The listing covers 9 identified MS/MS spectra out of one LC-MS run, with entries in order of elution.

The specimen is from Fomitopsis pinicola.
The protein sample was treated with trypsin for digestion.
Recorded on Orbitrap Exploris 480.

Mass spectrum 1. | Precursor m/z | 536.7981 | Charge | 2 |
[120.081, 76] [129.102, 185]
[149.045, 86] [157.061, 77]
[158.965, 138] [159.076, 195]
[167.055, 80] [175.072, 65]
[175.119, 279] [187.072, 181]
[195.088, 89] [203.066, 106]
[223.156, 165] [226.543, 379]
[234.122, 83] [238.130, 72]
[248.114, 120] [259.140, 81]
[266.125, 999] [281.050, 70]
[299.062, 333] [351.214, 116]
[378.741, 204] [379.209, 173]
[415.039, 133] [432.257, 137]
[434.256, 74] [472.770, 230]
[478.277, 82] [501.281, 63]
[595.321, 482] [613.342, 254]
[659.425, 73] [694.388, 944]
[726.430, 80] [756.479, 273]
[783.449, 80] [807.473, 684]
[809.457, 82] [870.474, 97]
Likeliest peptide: AGHIVYGVTR
Chance of being right: 99%
Stretches of unproven order: G7-T9
Explained peaks:
b3	266.13
y6	694.39
y7	807.47
y5	595.32
y1	175.12
y8^2+	472.77
b4	379.21
y4	432.26
b3-H2O	248.11
a4	351.21
internal GH	195.09
b5	478.28
y2-NH3	259.14
a3	238.13
y9^2+	501.28

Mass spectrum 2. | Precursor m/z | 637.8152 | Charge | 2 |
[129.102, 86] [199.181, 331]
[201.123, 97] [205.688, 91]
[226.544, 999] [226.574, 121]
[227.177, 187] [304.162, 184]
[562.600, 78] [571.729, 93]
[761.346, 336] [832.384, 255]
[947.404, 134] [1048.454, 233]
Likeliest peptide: LITDAPSSADER
Chance of being right: 90%
Source protein: MTHFR SAM-binding regulatory domain-containing protein (FOMPIDRAFT_1167087, S8F566)
Stretches of unproven order: P6-D10, E11-R12
Explained peaks:
y7	761.35
a2	199.18
y8	832.38
y10	1048.45
b2	227.18
y2	304.16
y9	947.40

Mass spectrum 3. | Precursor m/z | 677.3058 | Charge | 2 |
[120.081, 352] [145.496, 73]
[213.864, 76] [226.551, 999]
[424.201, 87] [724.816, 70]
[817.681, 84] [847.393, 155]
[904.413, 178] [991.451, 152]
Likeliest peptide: GAFSSGPC(+57.02)MVANR
Chance of being right: 90%
Stretches of unproven order: G1-S4, P7-R13
Explained peaks:
imm. F	120.08
y8	904.41
y7	847.39
y9	991.45
y7^2+	424.20

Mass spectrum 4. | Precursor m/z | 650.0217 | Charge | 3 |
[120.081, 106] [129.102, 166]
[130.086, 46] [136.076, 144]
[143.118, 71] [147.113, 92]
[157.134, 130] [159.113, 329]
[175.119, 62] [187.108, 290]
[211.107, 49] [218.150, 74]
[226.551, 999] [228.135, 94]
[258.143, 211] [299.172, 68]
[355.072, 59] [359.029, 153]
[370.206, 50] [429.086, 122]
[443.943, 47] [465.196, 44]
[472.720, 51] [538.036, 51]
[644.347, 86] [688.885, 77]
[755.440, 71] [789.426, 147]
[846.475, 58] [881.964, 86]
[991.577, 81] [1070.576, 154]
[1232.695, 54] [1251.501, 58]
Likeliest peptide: SVALGGSGSGPSPHALEILAK
Chance of being right: 90%
Source protein: Uncharacterized protein (FOMPIDRAFT_1032847, S8DWK6)
Stretches of unproven order: S1-V2, G5-S7, G8-S9, G10-S12, P13-L19
Explained peaks:
a2	159.11
b2	187.11
b3	258.14
y1-H2O	129.10
y17^2+	789.43
internal LGG	228.14
y1	147.11
precursor-NH3^3+	644.35
y9	991.58
y14^2+	688.89
y2	218.15
internal ALGG	299.17
y12	1232.70
y1-NH3	130.09

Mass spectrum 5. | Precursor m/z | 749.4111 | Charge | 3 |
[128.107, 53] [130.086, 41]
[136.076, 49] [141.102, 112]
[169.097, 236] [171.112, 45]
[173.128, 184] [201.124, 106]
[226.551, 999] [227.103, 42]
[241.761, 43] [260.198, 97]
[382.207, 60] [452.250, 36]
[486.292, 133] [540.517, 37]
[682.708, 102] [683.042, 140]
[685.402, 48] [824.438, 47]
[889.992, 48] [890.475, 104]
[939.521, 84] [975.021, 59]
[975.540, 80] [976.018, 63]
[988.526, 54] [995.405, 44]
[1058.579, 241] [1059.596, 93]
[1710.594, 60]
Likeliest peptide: VTPAVNQVELHPYLAQPELK
Chance of being right: 90%
Source protein: NADP-dependent oxidoreductase domain-containing protein (FOMPIDRAFT_86917, S8EHC8)
Stretches of unproven order: V1-T2, N6-H11, P12-Q16, P17-E18, L19-K20
Explained peaks:
y9	1058.58
a2	173.13
y18^3+ 13C	683.04
y4	486.29
b2	201.12
y18^3+	682.71
y2	260.20
y16^2+	939.52
internal PAVN	382.21
y17^2+	975.02
imm. Y	136.08
y15^2+	889.99
y14-NH3^2+	824.44
y1-NH3	130.09

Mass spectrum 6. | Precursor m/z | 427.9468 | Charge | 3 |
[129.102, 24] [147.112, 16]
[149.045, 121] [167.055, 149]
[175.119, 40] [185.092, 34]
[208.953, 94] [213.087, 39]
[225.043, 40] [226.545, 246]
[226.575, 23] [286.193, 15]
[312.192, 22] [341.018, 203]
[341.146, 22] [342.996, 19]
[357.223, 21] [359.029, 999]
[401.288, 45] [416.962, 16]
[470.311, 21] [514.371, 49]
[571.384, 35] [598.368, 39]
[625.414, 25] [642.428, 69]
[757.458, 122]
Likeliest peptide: RISIQIPTIIK
Chance of being right: 90%
Source protein: NAD-binding protein (FOMPIDRAFT_156769, S8FB58)
Stretches of unproven order: R1-S3, P7-I10
Explained peaks:
b5	598.37
y5	571.38
y1-H2O	129.10
b4	470.31
b3	357.22
y1	147.11
y5^2+	286.19

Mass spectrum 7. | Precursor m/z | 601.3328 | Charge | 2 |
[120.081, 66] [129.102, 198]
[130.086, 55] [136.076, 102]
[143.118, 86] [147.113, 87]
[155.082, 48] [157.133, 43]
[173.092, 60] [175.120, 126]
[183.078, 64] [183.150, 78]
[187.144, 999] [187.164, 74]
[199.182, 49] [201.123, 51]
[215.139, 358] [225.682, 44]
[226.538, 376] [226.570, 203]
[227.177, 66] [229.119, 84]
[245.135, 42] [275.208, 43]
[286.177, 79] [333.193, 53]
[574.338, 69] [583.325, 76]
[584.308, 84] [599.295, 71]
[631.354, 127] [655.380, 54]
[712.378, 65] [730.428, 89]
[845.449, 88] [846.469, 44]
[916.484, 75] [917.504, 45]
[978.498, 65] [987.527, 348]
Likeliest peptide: TIAADGVGALWK
Chance of being right: 98%
Stretches of unproven order: T1-I2, G6-V7, G8-L10
Explained peaks:
a2	187.14
b2	215.14
y10	987.53
y1-H2O	129.10
y7	730.43
y8	845.45
y1	147.11
b3	286.18
y9	916.48
y5	574.34
y1-NH3	130.09
y2	333.19

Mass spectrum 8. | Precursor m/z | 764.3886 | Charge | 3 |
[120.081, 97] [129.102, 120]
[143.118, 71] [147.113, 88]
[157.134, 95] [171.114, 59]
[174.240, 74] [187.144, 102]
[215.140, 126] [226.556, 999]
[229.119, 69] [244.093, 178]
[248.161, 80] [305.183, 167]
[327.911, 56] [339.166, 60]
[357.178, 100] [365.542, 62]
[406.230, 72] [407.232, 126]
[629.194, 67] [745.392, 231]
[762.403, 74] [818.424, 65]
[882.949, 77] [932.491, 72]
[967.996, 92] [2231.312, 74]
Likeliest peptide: IDQAVDQYLAELNPSRTETK
Chance of being right: 90%
Stretches of unproven order: I1-D2, A4-V5, D6-L12, N13-E18
Explained peaks:
y1-H2O	129.10
b3	357.18
y17^2+	968.00
y1	147.11
y2	248.16
y15^2+	882.95
y8	932.49
b2	229.12
b3-H2O	339.17

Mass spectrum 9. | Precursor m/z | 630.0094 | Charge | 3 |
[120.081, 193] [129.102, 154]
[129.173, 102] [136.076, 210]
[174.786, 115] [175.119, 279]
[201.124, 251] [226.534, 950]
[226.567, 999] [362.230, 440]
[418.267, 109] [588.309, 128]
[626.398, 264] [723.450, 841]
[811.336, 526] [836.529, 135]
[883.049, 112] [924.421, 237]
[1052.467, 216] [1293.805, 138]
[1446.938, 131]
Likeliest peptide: HIMDGQELQLPPAILGR
Chance of being right: 90%
Source protein: Peptidase M20 dimerisation domain-containing protein (FOMPIDRAFT_1021435, S8EL29)
Stretches of unproven order: H1-E7, P12-G16
Explained peaks:
y7	723.45
b7	811.34
y7^2+	362.23
y1	175.12
y6	626.40
b8	924.42
b9	1052.47
y8	836.53